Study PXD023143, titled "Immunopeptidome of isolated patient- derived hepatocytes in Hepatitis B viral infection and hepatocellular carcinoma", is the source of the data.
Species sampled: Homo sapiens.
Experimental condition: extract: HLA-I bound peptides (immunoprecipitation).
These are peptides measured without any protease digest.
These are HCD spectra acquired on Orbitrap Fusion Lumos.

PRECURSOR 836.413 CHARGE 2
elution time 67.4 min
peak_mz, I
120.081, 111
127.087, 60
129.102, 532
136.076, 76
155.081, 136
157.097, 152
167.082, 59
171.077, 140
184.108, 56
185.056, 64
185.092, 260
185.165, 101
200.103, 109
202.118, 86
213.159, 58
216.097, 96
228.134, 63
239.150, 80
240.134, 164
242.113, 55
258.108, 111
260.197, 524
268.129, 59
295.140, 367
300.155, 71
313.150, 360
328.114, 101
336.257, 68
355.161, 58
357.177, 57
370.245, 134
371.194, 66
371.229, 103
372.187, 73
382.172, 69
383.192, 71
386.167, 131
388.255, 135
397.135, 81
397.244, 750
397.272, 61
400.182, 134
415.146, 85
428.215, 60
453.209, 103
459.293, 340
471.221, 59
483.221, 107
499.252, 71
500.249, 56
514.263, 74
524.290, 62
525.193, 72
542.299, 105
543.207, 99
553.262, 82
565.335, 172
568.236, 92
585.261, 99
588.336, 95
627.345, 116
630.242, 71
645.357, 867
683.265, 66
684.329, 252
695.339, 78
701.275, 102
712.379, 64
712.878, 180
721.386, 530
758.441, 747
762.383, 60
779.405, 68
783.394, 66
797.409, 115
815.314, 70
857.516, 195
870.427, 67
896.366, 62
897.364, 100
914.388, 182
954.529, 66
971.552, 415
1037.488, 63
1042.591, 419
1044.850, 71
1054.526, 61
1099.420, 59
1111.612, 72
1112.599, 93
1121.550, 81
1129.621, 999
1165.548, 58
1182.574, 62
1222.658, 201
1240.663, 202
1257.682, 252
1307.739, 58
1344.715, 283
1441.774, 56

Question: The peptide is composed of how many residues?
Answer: Its length is 16 residues.

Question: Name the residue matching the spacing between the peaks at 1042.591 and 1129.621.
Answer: A difference of 87.030 is observed; it matches serine (S), residue mass 87.032.

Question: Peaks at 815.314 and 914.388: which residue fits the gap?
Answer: The two peaks differ by 99.074; this matches valine (V), residue mass 99.068.

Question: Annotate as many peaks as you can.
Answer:
260.197	y2 +KL
388.255	y3 +Q
459.293	y4 +A
588.336	y5 +E
645.357	y6 +G
758.441	y7 +L
857.516	y8 +V
971.552	y9 +N
1042.591	y10 +A
1129.621	y11 +S
1257.682	y12 +Q
1344.715	y13 +S
1441.774	y14 +P
721.386	y14++
328.114	b3 +DDP
415.146	b4 +S
543.207	b5 +Q
630.242	b6 +S
701.275	b7 +A
815.314	b8 +N
914.388	b9 +V
370.245	y3-H2O
371.229	y3-NH3
627.345	y6-H2O
954.529	y9-NH3
1111.612	y11-H2O
1112.599	y11-NH3
1240.663	y12-NH3
712.379	y14-H2O++
712.878	y14-NH3++
397.135	b4-H2O
525.193	b5-H2O
683.265	b7-H2O
897.364	b9-NH3
157.097	int. PS-CO
167.082	int. PS-H2O
185.092	int. PS
185.165	int. VL-CO
200.103	int. AQ
213.159	int. VL
216.097	int. SQ
258.108	int. GEA
295.140	int. PSQ-H2O
300.155	int. LGE
313.150	int. PSQ
371.194	int. LGEA
372.187	int. SANV
386.167	int. GEAQ
400.182	int. PSQS
471.221	int. PSQSA
585.261	int. PSQSAN

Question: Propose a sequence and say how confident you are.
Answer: DDPSQSANVLGEAQKL (confidence 0.99)

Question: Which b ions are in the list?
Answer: b3, b4, b5, b6, b7, b8 and b9.

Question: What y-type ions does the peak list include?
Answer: y2, y3, y4, y5, y6, y7, y8, y9, y10, y11, y12, y13 and y14.

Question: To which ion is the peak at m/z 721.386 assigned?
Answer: Assignment for m/z 721.386: y14++, i.e. the last 14 residues (PSQSANVLGEAQKL), charge 2+.

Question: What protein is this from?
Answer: Immunoglobulin G-binding protein A (spa, P38507, Staphylococcus aureus), residues 70 to 85.